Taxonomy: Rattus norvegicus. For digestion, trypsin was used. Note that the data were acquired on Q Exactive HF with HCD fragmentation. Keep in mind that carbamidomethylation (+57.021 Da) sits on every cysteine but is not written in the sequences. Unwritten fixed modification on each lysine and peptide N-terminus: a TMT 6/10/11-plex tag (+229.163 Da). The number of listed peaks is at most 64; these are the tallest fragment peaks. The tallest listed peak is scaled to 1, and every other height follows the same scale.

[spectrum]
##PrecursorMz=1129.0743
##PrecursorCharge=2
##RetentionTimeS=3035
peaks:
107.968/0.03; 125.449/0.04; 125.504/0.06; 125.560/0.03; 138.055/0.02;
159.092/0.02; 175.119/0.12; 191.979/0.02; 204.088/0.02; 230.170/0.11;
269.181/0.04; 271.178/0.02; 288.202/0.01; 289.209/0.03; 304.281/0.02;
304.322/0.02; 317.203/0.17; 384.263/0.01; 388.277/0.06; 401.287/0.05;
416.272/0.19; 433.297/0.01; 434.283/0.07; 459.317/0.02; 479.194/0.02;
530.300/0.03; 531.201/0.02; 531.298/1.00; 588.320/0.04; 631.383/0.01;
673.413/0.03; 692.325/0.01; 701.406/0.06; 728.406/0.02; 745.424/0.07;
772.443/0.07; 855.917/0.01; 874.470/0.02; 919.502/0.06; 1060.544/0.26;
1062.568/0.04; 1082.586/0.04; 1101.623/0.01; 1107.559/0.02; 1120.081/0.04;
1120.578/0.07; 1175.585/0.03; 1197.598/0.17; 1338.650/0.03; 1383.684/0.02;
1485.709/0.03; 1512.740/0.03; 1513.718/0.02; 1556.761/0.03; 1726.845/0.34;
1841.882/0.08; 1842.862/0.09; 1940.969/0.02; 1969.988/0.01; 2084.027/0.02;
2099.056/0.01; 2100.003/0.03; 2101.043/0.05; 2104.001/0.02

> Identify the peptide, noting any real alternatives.
* SVN(deam)GLAFYDWENTELIR | 0.99

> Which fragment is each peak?
y1	175.119
y2	288.202
y3	401.287
y5	631.383
y6	745.424
y7	874.470
y8	1060.544
y9	1175.585
y10	1338.650
y11	1485.709
y12	1556.761
y14	1726.845
y15	1841.882
y16	1940.969
b1	317.203
b2	416.272
b3	531.298
b4	588.320
b5	701.406
b6	772.443
b7	919.502
b8	1082.586
b9	1197.598
b10	1383.684
b11	1512.740
y2-NH3	271.178
y3-NH3	384.263
y6-NH3	728.406
a1	289.209
a2	388.277
a5	673.413
p-H2O²⁺	1120.081
p-NH3²⁺	1120.578
imm(W)	159.092
whole tag	230.170